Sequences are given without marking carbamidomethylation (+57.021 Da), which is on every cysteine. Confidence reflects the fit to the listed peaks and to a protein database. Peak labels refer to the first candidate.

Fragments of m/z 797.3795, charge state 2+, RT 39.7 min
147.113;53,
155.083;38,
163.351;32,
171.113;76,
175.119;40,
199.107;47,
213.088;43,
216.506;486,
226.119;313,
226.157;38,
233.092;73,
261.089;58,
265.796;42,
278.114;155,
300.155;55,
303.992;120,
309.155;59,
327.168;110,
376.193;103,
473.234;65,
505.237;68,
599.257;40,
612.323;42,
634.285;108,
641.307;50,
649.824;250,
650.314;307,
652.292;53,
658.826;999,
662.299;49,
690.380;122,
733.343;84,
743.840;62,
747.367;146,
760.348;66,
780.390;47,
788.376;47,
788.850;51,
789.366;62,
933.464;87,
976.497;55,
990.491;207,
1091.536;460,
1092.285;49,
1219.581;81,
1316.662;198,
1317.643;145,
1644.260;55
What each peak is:
- 175.119: y_1+ +R
- 376.193: y_4+ +GSG
- 505.237: y_5+ +E
- 634.285: y_6+ +E
- 747.367: y_7+ +L
- 933.464: y_9+ +SV
- 990.491: y_10+ +G
- 1091.536: y_11+ +T
- 1219.581: y_12+ +Q
- 1316.662: y_13+ +P
- 658.826: y_13++
- 278.114: b_2+ +YN
- 649.824: y_13-H2O++
- 650.314: y_13-NH3++
- 261.089: b_2-NH3+
- 788.376: prec-H2O++
- 226.119: internal PQ
- 309.155: internal PQT-H2O
- 327.168: internal PQT
Call: YNPQTGSVLEEGSGR (prob. 0.99)
Modifications: none; Elemental formula: C66H104N20O26; Error: +0.9 ppm; Bond coverage: 10 of 14; Taxon: Bos taurus

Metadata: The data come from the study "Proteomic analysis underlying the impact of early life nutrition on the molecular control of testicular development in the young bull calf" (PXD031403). Sample from Bos taurus. Sample conditions: material: testes parenchyma. Peptides were produced with trypsin as the protease. Instrument: Q Exactive, HCD.